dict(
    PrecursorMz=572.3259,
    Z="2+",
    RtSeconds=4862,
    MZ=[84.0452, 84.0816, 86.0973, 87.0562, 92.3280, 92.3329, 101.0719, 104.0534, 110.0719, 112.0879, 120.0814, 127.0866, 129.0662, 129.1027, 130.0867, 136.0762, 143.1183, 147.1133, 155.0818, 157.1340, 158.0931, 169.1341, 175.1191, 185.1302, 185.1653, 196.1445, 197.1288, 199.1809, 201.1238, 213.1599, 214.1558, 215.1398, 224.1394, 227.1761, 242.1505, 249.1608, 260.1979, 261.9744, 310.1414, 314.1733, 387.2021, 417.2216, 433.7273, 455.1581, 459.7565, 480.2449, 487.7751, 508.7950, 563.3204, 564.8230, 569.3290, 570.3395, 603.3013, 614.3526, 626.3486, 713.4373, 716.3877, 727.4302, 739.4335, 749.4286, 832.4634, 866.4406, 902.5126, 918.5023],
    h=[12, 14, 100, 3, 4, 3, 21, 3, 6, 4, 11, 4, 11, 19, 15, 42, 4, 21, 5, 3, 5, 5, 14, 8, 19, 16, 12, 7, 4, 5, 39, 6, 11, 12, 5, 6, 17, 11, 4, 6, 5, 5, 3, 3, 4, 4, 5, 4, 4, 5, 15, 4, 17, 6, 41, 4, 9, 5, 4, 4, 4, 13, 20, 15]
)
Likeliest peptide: QIYIGPPDIK - 99%
PTMs: none | Chemical formula: C54H86N12O15 | Error: +3.2 ppm | Intensity explained: 60% | Bonds covered: 6 of 9 | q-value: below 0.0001 | Protein: Mitochondrial inner membrane m-AAA protease component AFG3L1 (Afg3l1, Q920A7) | Position in protein: 464-473 | Protein's organism: Mus musculus | Neutral mass: 1142.637 Da | Stretches of unproven order: Q1-I2, P6-D8
Assigned peaks: 147.1133 = y1 | 260.1979 = y2 | 569.3290 = y5 | 626.3486 = y6 | 739.4335 = y7 | 902.5126 = y8 | 242.1505 = b2 | 129.1027 = y1-H2O | 130.0867 = y1-NH3 | 224.1394 = b2-H2O | 387.2021 = b3-H2O | 866.4406 = b8-H2O | 101.0719 = a1 | 214.1558 = a2 | 563.3204 = parent-H2O++ | 127.0866 = GP-CO internal | 155.0818 = GP internal | 310.1414 = PPD internal | 84.0452 = immonium Q-NH3 | 84.0816 = immonium K-NH3 | 86.0973 = immonium L/I | 136.0762 = immonium Y

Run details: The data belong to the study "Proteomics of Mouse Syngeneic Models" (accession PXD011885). This one is from Mus musculus. Sample conditions: strain: EL4; tumor type: T cell lymphoma; extract: membrane-enriched fraction. The digest was prepared with trypsin. Mass spectrometer: Q Exactive. Fragmentation method: HCD.